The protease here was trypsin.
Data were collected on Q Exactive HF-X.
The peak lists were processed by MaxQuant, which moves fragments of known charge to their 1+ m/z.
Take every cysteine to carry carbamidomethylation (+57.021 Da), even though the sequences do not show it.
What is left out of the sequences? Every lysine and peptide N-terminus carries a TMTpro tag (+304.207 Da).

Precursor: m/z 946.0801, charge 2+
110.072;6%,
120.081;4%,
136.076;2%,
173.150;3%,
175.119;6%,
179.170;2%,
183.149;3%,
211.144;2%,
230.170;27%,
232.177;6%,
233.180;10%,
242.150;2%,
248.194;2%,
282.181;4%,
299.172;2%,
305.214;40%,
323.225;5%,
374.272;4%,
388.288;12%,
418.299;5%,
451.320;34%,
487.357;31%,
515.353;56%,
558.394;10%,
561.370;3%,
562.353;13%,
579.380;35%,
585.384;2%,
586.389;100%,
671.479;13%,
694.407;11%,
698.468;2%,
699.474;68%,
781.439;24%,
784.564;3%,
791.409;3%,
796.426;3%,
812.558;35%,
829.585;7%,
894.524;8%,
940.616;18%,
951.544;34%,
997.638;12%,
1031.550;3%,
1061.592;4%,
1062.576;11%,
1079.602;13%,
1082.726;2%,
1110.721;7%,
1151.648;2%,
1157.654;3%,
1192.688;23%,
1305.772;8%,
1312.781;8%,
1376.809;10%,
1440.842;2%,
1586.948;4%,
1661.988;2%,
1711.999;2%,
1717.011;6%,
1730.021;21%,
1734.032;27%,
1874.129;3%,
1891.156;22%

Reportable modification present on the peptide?
No modifications to list.

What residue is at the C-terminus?
Lysine, K.

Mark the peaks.
451.320,y1
579.380,y2
694.407,y3
781.439,y4
894.524,y5
951.544,y6
1079.602,y7
1192.688,y8
1305.772,y9
1376.809,y10
515.353,b2
586.389,b3
699.474,b4
812.558,b5
940.616,b6
997.638,b7
1110.721,b8
1312.781,b10
1440.842,b11
561.370,y2-H2O
562.353,y2-NH3
1061.592,y7-H2O
1062.576,y7-NH3
374.272,a1
487.357,a2
558.394,a3
671.479,a4
784.564,a5
1082.726,a8
1891.156,parent
242.150,internal LQ
299.172,internal LQG
305.214,cleaved tag

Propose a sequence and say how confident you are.
PIAILQGLSDQK
Match probability: 99%

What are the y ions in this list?
y1, y2, y3, y4, y5, y6, y7, y8, y9 and y10.

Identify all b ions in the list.
b2, b3, b4, b5, b6, b7, b8, b10 and b11.

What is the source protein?
Titin (TTN, Q8WZ42), residues 2355 to 2366.